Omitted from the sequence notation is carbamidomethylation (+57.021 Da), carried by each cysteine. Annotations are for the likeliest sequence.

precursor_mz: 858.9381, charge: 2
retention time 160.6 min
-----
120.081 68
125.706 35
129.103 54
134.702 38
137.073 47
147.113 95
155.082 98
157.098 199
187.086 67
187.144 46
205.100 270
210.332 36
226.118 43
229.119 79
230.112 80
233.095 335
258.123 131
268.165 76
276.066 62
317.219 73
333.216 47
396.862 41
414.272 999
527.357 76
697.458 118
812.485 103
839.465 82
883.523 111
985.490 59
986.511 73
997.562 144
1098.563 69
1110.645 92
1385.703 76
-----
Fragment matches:
129.103	y1-H2O
147.113	y1
155.082	internal PG
205.100	a2
233.095	b2
268.165	internal LPG
276.066	internal DC
317.219	y3
414.272	y4
527.357	y5
697.458	y7
812.485	y8
883.523	y9
997.562	y10
1110.645	y11
1385.703	y13
Best hit: TMVDCLNAN(deam)GILPGIK
Confidence in the match: low, 50%
Could also be: TMVDCLNAN(deam)GIIPGIK (low, 50%)
Mass alone cannot separate the I and L versions.

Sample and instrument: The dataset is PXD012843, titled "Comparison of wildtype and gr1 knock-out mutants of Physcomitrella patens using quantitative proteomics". Organism(s): Physcomitrium patens. Conditions of this sample: material: protonema; treatment: high light; time: 1 h; mixed genotypes: wild type background (plastid roGFP2 sensor line) and gr1 knockout. Digestion protease: trypsin. Measured on Q Exactive (HCD).